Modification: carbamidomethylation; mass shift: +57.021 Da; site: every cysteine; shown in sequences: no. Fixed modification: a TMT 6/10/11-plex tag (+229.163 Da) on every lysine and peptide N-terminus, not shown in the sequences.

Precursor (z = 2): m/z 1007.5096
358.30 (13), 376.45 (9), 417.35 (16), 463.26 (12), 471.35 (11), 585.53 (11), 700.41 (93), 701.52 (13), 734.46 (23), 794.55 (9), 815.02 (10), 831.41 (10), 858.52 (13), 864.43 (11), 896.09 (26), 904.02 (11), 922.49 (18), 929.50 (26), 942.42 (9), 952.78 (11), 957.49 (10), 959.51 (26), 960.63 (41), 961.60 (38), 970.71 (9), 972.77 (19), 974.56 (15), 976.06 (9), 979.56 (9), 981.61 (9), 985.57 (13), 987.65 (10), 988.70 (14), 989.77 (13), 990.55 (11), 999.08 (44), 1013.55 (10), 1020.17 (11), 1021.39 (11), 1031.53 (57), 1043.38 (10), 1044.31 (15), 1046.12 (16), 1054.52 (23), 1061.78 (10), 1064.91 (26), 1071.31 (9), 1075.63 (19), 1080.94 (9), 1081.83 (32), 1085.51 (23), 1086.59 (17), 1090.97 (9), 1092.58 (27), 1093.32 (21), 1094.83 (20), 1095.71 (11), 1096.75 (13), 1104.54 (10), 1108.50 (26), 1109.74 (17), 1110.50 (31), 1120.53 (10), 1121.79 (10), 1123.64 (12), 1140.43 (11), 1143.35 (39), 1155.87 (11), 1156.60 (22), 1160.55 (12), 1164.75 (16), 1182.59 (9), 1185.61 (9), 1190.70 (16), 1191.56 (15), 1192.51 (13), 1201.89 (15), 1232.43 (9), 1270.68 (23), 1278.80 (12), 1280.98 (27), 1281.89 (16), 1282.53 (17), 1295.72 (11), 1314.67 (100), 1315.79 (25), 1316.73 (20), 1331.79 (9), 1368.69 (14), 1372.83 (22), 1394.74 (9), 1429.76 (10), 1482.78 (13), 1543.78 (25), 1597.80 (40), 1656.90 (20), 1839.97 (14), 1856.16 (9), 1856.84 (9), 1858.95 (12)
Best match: QLNDSAAYYLNDLER (confidence 0.99)
Error: +2.0 ppm
Bonds covered: 11 of 14
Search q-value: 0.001
Protein match: Guanine nucleotide-binding protein G(i) subunit alpha-2 (GNAI2, P04899)
Organism: Homo sapiens
Precursor neutral mass: 2013.005 Da
Peptide ends: one end was not made by the enzyme
Residues whose order the peaks leave open: S5-A6, Y9-L10, L13-E14
Interpreted peaks: 417.35 = y3; 922.49 = y7; 1085.51 = y8; 1156.60 = y9; 1314.67 = y11; 1429.76 = y12; 1543.78 = y13; 1656.90 = y14; 358.30 = b1; 471.35 = b2; 700.41 = b4; 858.52 = b6; 929.50 = b7; 1092.58 = b8; 1368.69 = b10; 1482.78 = b11; 1597.80 = b12; 1839.97 = b14; 1075.63 = b8-NH3; 701.52 = b4 13C; 1086.59 = y8 13C; 1315.79 = y11 13C

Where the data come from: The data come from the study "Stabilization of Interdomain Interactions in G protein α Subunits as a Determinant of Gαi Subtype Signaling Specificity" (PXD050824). The sample analysed here came from Homo sapiens. Protein cleavage by trypsin. Run on Orbitrap Fusion, fragmented with CID. Fragment m/z values are accurate only to about 0.5.